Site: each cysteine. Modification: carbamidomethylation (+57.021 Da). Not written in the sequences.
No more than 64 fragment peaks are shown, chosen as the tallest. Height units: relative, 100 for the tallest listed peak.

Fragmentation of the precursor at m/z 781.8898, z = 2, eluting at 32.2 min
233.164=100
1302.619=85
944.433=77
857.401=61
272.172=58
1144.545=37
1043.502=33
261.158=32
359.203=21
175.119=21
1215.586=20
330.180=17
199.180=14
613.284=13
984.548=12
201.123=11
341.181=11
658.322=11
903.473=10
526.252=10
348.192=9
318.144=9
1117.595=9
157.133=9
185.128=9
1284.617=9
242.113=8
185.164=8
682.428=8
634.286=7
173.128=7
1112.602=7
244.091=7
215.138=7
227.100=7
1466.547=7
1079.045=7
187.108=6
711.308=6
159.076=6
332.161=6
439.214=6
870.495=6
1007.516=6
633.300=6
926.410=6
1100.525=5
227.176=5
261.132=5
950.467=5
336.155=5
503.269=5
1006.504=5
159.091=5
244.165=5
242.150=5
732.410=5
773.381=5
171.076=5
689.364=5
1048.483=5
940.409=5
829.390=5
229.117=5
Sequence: FISATVSPFSSYEK (confident)
Modifications: none
Calculated mass: 1561.7664 Da
Explained intensity: 60%
Bond coverage: 9 of 13
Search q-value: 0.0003
Annotated peaks:
233.164=100 (a2)
1302.619=85 (y12)
944.433=77 (y8)
857.401=61 (y7)
272.172=58 (none)
1144.545=37 (y10)
1043.502=33 (y9)
261.158=32 (b2)
359.203=21 (none)
175.119=21 (none)
1215.586=20 (y11)
330.180=17 (b3-H2O)
199.180=14 (none)
613.284=13 (y5)
984.548=12 (none)
201.123=11 (internal IS)
341.181=11 (none)
658.322=11 (none)
903.473=10 (none)
526.252=10 (y4)
348.192=9 (b3)
318.144=9 (none)
1117.595=9 (none)
157.133=9 (none)
185.128=9 (none)
1284.617=9 (y12-H2O)
242.113=8 (none)
185.164=8 (none)
682.428=8 (none)
634.286=7 (none)
173.128=7 (internal IS-CO)
1112.602=7 (none)
244.091=7 (none)
215.138=7 (none)
227.100=7 (none)
1466.547=7 (none)
1079.045=7 (none)
187.108=6 (internal VS)
711.308=6 (none)
159.076=6 (internal SA)
332.161=6 (internal SPF)
439.214=6 (y3)
870.495=6 (none)
1007.516=6 (none)
633.300=6 (none)
926.410=6 (y8-H2O)
1100.525=5 (none)
227.176=5 (none)
261.132=5 (none)
950.467=5 (none)
336.155=5 (none)
503.269=5 (none)
1006.504=5 (none)
159.091=5 (none)
244.165=5 (none)
242.150=5 (none)
732.410=5 (none)
773.381=5 (precursor-NH3++)
171.076=5 (none)
689.364=5 (none)
1048.483=5 (none)
940.409=5 (none)
829.390=5 (none)
229.117=5 (none)

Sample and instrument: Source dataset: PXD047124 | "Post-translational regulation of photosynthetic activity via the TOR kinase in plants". The sample was prepared from Nicotiana benthamiana. Recorded for this sample: material: leaf; treatment: biotin labelling; time: 30 min; extract: streptavidin enrichment of biotinylated proteins. Enzymatic digestion was performed using trypsin. Precursors were fragmented using HCD; instrument: Q Exactive.